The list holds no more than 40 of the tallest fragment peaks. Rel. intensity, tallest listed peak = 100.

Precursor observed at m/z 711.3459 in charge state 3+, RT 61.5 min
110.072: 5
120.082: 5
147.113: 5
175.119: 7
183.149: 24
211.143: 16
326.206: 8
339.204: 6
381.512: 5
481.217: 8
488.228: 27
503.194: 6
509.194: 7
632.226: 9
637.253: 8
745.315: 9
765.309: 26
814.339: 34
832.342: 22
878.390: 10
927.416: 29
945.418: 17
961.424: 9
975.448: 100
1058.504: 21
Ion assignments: 175.119 (y1 +R), 509.194 (y3 +C[Propionamide]C[Carbamidomethyl]), 637.253 (y4 +Q), 765.309 (y5 +Q), 878.390 (y6 +L), 975.448 (y7 +P), 488.228 (y7++), 503.194 (b4), 632.226 (b5 +E), 745.315 (b6 +L), 832.342 (b7 +S), 945.418 (b8 +I), 1058.504 (b9 +L), 814.339 (b7-H2O), 927.416 (b8-H2O), 183.149 (internal PL-CO), 211.143 (internal PL), 339.204 (internal PLQ), 110.072 (immonium H)
Plausible peptides:
* YSHDELSILVPLQQC[Propionamide]C[Carbamidomethyl]R	very likely, 90%
Mods: propionamide on C15 and carbamidomethylation on C16; Formula: C91H146N26O29S2; Calculated mass: 2131.0190 Da; Precursor mass error: -1.5 ppm; Bond coverage: 12 of 16; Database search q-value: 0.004; Observed mass: 2131.016 Da; Order not shown by the fragments: Y1-D4, C15-C16

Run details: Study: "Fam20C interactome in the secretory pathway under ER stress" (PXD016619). The origin of the sample is Homo sapiens. Recorded for this sample: strain: HepG2; material: cells; genotype: FLAG-tagged Fam20C overexpression; extract: anti-FLAG immunoprecipitation, in-gel digest. Digest: trypsin. For these measurements the instrument was Q Exactive and fragmentation was done by HCD.